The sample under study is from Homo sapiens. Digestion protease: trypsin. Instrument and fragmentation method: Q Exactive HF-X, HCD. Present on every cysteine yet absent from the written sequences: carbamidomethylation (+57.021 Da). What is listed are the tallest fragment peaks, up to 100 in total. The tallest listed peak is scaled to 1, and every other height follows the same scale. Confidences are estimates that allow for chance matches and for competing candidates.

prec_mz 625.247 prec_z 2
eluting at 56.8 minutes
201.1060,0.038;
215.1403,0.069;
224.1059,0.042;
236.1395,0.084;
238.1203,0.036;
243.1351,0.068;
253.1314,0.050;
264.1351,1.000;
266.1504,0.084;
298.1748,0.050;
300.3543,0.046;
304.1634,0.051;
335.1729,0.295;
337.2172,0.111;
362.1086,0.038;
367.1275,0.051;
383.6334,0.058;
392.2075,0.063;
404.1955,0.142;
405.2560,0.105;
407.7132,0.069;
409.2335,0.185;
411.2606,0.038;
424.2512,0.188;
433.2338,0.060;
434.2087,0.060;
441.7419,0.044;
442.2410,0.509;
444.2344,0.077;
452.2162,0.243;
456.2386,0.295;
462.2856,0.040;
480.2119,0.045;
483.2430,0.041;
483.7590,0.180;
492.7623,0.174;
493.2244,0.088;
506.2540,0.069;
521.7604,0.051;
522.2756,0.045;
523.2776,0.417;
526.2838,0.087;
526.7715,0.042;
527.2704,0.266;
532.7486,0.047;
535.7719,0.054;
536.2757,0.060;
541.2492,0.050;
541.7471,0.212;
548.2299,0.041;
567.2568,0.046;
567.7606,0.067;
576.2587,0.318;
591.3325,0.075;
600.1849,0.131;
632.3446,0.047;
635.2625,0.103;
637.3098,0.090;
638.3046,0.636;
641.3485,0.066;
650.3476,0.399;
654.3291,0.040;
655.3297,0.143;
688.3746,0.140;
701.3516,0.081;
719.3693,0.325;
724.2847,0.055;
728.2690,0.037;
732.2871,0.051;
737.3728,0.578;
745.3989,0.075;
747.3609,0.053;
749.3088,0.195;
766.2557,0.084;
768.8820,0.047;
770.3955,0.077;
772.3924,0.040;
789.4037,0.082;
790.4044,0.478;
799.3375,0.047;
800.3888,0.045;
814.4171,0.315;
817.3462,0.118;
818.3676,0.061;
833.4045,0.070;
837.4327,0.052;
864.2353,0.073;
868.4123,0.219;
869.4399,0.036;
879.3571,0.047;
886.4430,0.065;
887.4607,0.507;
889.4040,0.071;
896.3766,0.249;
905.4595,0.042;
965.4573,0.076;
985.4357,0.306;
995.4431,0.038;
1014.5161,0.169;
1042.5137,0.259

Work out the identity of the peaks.
337.2172 y2 +WK(+4.03) | 424.2512 y3 +S | 650.3476 y5 +PE | 817.3462 y6 +S(+79.97) | 985.4357 y8 +PA | 493.2244 y8++ | 541.7471 y9++ +P | 362.1086 b3 +S(+79.97)PP | 719.3693 y6-H3PO4 | 799.3375 y6-H2O | 790.4044 y7-H3PO4 | 887.4607 y8-H3PO4 | 444.2344 y8-H3PO4++ | 492.7623 y9-H3PO4++ | 532.7486 y9-H2O++ | 264.1351 b3-H3PO4 | 335.1729 b4-H3PO4 | 728.2690 b7-H3PO4 | 576.2587 prec-H3PO4++ | 266.1504 PPA internal

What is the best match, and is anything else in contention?
S(+79.97)PPAS(+79.97)PESWK(+4.03)
Assignment confidence: high, 99%

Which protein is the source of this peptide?
Chromosome alignment-maintaining phosphoprotein 1 (CHAMP1, Q96JM3), residues 382 to 391.